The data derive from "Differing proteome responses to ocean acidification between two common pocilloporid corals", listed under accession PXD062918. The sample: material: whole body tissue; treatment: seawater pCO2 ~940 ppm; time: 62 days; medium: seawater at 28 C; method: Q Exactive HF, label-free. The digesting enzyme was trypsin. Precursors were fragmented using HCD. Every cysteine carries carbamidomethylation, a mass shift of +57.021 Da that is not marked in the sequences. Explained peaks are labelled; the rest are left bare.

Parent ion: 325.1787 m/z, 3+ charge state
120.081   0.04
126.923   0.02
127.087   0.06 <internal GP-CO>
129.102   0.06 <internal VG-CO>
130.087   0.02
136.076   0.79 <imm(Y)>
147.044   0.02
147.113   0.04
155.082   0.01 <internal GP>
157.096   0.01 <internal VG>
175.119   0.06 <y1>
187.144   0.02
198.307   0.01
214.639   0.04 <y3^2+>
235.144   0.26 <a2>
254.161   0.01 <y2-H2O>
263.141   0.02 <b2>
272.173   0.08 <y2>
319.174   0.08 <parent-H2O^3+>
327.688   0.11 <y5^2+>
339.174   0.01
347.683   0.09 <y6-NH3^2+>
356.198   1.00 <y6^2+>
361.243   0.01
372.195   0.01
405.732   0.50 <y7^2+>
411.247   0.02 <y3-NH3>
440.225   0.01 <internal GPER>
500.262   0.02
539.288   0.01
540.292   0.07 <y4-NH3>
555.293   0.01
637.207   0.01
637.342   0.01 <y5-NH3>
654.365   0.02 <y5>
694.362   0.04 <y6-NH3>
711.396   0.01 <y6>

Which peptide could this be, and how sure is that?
{"YVGPERPR": "99%"}